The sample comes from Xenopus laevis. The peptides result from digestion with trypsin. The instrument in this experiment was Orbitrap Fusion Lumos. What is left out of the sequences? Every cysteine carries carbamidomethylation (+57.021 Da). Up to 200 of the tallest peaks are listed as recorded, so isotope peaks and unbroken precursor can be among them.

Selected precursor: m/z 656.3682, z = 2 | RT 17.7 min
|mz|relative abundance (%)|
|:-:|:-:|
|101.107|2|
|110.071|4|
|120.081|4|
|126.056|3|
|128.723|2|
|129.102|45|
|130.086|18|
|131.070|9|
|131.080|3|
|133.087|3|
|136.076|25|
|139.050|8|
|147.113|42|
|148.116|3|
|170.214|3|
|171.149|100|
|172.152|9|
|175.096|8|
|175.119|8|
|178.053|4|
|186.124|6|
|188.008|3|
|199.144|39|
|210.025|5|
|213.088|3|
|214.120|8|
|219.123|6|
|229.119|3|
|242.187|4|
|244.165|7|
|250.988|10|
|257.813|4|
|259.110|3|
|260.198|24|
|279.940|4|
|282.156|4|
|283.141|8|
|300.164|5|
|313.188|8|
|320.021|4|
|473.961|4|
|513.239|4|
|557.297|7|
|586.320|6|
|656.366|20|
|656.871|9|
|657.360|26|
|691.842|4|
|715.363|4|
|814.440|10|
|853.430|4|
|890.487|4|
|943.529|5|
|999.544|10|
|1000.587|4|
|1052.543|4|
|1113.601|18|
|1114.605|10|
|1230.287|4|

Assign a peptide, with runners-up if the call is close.
VVNGKVEYYLK [99%]

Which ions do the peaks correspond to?
171.149 is a2 | 129.102 is y1-H2O | 147.113 is y1 | 199.144 is b2 | 136.076 is immonium Y | 260.198 is y2 | 656.366 is parent++ | 1113.601 is y9 | 130.086 is y1-NH3 | 814.440 is y6 | 999.544 is y8 | 1114.605 is y9 isotope | 656.871 is parent++ isotope | 172.152 is a2 isotope | 214.120 is internal VN | 313.188 is b3 | 557.297 is y9++ | 186.124 is internal GK | 586.320 is y4 | 300.164 is internal NGK | 1052.543 is b9 | 242.187 is y2-H2O | 715.363 is y5 | 148.116 is y1 isotope | 229.119 is internal VE | 101.107 is immonium K

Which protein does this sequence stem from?
Chromobox 3 L homeolog isoform X1 (cbx3.L, A0A8J0VMP3), residues 37 to 47 (shared; other genes: 3).

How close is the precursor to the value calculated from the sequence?
The error is -1.2 ppm, given a calculated m/z of 656.3690.

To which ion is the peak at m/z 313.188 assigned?
The signal at m/z 313.188 is annotated b3: the first 3 residues (VVN), charge 1+.